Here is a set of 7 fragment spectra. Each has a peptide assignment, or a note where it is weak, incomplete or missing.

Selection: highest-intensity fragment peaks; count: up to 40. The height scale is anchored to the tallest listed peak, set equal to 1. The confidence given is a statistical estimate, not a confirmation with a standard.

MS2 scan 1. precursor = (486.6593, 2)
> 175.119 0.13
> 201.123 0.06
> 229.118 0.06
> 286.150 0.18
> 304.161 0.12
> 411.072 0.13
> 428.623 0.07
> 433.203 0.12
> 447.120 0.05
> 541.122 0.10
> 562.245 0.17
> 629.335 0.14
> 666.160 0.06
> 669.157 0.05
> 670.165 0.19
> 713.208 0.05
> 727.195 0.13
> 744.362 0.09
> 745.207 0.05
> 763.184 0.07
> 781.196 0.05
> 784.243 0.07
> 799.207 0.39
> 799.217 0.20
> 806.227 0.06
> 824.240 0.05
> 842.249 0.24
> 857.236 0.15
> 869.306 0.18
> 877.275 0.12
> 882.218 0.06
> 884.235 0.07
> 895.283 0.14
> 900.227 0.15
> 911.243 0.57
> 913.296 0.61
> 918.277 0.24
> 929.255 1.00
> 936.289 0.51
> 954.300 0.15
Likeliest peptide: VEEEEER with an iron(III) ion in place of three protons (+52.911 Da); the site is not settled
P(correct): 0.40
Labelled peaks: [(175.119, "y1"), (201.123, "a2"), (229.118, "b2"), (286.150, "y2-H2O"), (304.161, "y2"), (411.072, "b3"), (433.203, "y3"), (562.245, "y4"), (669.157, "b5")]

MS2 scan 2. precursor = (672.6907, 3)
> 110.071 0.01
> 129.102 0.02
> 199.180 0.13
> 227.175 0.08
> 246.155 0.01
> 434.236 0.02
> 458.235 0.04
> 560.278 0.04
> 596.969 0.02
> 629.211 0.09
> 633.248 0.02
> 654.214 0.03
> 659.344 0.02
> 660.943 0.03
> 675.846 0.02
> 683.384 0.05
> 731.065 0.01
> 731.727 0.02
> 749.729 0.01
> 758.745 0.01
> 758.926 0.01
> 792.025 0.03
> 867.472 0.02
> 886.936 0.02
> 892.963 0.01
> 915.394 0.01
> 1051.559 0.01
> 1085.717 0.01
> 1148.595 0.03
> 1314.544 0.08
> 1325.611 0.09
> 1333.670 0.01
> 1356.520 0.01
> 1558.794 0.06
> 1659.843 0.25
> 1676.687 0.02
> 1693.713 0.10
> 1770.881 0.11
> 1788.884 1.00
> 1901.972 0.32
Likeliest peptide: ILETSTRYPSPSPKPEGR as its M+1 isotope
P(correct): 0.90
Chemical formula: C88H143N25O29
Labelled peaks: [(199.180, "a2"), (227.175, "b2"), (434.236, "y8++"), (458.235, "y4"), (596.969, "y16+++"), (683.384, "y6"), (867.472, "y8"), (1051.559, "y10"), (1148.595, "b10"), (1558.794, "y14"), (1659.843, "y15"), (1770.881, "y16-H2O"), (1788.884, "y16"), (1901.972, "y17")]

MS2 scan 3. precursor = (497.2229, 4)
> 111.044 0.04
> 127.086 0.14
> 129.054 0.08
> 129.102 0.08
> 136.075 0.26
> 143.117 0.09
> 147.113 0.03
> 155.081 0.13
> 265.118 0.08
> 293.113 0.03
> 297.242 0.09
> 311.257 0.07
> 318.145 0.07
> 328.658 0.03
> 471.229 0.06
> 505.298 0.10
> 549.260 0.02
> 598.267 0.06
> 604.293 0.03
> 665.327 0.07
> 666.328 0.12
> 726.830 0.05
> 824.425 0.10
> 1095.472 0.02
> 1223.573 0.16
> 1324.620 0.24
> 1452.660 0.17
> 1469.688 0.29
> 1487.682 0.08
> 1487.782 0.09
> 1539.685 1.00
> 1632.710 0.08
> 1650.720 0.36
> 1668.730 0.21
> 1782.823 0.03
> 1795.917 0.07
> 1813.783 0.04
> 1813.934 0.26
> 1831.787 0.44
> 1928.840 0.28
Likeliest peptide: GPYESGSGH[Carbamidomethyl]SSGLGHQESR
P(correct): 0.30
Labelled peaks: [(127.086, "a2"), (136.075, "immonium Y"), (155.081, "b2"), (265.118, "YE-CO internal"), (293.113, "YE internal"), (318.145, "b3"), (328.658, "y5++"), (726.830, "y14++"), (1452.660, "y14"), (1539.685, "y15"), (1650.720, "y16-H2O"), (1668.730, "y16"), (1813.783, "y17-H2O"), (1831.787, "y17"), (1928.840, "y18")]

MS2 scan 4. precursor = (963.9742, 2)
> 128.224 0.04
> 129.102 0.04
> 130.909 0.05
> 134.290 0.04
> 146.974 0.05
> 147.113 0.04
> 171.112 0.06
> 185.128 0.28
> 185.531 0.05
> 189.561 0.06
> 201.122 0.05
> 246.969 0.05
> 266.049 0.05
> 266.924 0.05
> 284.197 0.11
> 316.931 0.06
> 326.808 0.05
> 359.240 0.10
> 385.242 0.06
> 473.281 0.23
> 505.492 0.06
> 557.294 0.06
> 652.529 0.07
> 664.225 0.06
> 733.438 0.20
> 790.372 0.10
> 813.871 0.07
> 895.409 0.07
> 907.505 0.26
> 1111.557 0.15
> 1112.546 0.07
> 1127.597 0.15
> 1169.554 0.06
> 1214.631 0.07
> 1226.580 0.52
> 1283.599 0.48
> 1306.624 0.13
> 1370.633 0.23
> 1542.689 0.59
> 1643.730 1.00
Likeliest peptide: IAVTGDSGN[Deamidated]GM[Oxidation]SSFINALR
P(correct): 0.90
Chemical formula: C80H131N23O30S
Labelled peaks: [(171.112, "AV internal"), (185.128, "b2"), (201.122, "VT internal"), (284.197, "b3"), (359.240, "y3"), (385.242, "b4"), (473.281, "y4"), (557.294, "b6"), (733.438, "y6"), (907.505, "y8"), (1111.557, "y10"), (1226.580, "y11"), (1283.599, "y12"), (1370.633, "y13"), (1542.689, "y15"), (1643.730, "y16")]

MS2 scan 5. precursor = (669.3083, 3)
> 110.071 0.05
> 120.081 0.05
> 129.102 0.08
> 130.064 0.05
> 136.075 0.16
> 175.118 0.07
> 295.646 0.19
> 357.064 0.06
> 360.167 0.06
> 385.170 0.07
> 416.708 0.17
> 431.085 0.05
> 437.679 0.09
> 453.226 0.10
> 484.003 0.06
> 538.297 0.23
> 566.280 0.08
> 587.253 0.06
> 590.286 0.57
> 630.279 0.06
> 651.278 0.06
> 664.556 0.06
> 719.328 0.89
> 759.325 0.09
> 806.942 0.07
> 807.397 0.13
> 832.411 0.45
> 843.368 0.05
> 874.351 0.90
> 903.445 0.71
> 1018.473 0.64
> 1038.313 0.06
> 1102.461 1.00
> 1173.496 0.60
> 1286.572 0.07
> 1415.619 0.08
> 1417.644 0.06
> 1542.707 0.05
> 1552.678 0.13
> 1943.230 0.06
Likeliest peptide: RETATC[Carbamidomethyl]LAWC[Carbamidomethyl]HDNKSR as its M+1 isotope
P(correct): 0.45
Labelled peaks: [(110.071, "immonium H"), (175.118, "y1"), (360.167, "b6++"), (416.708, "b7++"), (719.328, "b6"), (832.411, "b7"), (903.445, "b8")]

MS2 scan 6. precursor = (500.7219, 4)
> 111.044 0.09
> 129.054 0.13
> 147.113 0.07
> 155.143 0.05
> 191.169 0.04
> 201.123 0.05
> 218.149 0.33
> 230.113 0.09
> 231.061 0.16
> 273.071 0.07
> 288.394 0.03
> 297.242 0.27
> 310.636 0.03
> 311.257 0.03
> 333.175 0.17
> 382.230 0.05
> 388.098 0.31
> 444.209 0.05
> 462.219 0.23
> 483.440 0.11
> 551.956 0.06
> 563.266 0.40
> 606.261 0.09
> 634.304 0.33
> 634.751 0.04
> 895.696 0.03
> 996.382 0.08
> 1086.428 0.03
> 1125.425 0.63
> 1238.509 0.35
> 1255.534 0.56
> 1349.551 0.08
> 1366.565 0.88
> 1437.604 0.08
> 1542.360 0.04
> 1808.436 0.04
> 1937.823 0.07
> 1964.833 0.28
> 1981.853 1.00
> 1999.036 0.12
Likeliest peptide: TQLEELEDELQATEDAK and a calcium ion in place of two protons (+37.947 Da), position not fixed by the fragments
P(correct): 0.90
Labelled peaks: [(147.113, "y1"), (201.123, "y2-NH3"), (218.149, "y2"), (230.113, "b2"), (333.175, "y3"), (444.209, "y4-H2O"), (462.219, "y4"), (563.266, "y5"), (634.304, "y6"), (996.382, "b8"), (1125.425, "b9"), (1238.509, "b10"), (1349.551, "b11-NH3"), (1366.565, "b11"), (1437.604, "b12")]

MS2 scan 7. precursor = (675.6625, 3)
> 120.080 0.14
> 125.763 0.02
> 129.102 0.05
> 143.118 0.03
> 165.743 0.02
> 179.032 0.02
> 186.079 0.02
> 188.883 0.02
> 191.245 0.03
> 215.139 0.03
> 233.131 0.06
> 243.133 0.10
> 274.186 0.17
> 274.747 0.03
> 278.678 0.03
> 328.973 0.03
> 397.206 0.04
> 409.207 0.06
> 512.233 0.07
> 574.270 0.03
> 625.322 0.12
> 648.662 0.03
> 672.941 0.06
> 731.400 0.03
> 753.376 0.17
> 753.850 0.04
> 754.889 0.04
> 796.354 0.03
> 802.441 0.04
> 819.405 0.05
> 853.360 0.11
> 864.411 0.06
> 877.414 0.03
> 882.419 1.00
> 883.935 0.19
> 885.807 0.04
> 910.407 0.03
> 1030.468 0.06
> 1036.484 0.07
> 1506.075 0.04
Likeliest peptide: ELTTEIDNNIEQIS[Formyl]SYK
P(correct): 0.85
Chemical formula: C86H137N21O35
Labelled peaks: [(129.102, "y1-H2O"), (215.139, "a2"), (243.133, "b2"), (397.206, "y3"), (512.233, "y4"), (574.270, "b5"), (625.322, "y5"), (753.376, "y6"), (864.411, "y7-H2O"), (882.419, "y7"), (1030.468, "b9")]

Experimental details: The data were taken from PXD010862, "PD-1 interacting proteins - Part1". The sample was prepared from Mus musculus. Protease: trypsin. Spectra were acquired on Orbitrap Fusion Lumos. Charge deconvolution was applied to those fragments whose charge was readable.